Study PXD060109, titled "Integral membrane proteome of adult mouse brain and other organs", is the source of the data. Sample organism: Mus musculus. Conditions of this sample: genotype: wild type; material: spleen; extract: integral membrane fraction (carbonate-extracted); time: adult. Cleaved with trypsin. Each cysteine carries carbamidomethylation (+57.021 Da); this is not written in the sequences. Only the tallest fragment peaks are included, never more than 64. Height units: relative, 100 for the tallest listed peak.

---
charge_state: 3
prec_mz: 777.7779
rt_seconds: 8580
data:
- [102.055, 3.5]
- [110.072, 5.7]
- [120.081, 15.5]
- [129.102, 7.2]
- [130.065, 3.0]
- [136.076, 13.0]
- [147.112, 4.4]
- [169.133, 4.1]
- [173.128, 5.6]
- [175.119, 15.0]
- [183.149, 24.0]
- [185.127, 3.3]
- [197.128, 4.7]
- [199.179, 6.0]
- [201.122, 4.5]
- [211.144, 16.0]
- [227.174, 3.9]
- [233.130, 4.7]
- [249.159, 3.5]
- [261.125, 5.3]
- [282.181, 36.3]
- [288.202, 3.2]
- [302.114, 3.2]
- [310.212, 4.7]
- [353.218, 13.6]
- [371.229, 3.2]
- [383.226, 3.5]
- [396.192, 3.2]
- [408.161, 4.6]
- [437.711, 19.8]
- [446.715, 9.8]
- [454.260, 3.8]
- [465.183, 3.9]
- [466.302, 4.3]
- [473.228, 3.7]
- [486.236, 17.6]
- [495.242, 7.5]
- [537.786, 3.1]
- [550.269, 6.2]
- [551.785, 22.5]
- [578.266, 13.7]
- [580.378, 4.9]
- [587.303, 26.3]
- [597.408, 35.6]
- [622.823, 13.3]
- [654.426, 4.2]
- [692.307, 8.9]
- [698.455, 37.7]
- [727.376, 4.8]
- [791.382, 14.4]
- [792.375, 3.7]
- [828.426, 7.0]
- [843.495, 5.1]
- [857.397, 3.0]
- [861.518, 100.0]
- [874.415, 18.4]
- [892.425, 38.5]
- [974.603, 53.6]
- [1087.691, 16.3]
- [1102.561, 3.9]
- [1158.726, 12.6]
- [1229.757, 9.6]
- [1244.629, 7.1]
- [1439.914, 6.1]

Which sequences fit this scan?
1) M(ox)LM(ox)GINVTPIAALLYTPVLIR [0.99]

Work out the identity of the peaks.
175.119  y1
288.202  y2
597.408  y5
698.455  y6
861.518  y7
974.603  y8
1087.691  y9
1158.726  y10
1229.757  y11
261.125  b2
408.161  b3
465.183  b4
578.266  b5
692.307  b6
791.382  b7
892.425  b8
1102.561  b10
1244.629  b12
580.378  y5-17
197.128  b2-64
727.376  b7-64
828.426  b8-64
874.415  b8-18
233.130  a2
550.269  a5
173.128  internal VT-28
183.149  internal PI-28
185.127  internal IA
199.179  internal LL-28
201.122  internal VT
211.144  internal PI
227.174  internal LL
282.181  internal PIA
310.212  internal PVL
353.218  internal PIAA
383.226  internal TPIA
466.302  internal PIAAL
136.076  Y immonium

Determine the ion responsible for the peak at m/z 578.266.
The peak at m/z 578.266 comes from b5, that is, the first 5 residues (MLMGI), charge 1+.